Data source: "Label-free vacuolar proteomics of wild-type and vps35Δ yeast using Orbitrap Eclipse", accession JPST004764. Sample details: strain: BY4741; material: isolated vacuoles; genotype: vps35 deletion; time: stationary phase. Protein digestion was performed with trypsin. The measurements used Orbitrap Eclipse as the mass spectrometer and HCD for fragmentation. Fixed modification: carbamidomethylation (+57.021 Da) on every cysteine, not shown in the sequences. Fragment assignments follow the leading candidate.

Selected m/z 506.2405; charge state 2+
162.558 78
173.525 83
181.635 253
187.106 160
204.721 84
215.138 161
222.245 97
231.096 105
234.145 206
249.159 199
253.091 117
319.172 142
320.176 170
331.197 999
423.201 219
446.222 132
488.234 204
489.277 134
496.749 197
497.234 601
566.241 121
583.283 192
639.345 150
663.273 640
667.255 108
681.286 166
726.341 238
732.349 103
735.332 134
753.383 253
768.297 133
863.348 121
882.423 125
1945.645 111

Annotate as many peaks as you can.
231.096 (a2), 234.145 (y2), 253.091 (HD internal), 331.197 (y3), 446.222 (y4), 497.234 (precursor-H2O++), 583.283 (y5), 663.273 (b6-H2O), 681.286 (b6), 753.383 (y7), 882.423 (y8)

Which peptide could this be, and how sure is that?
EEGLHDPSK [99%]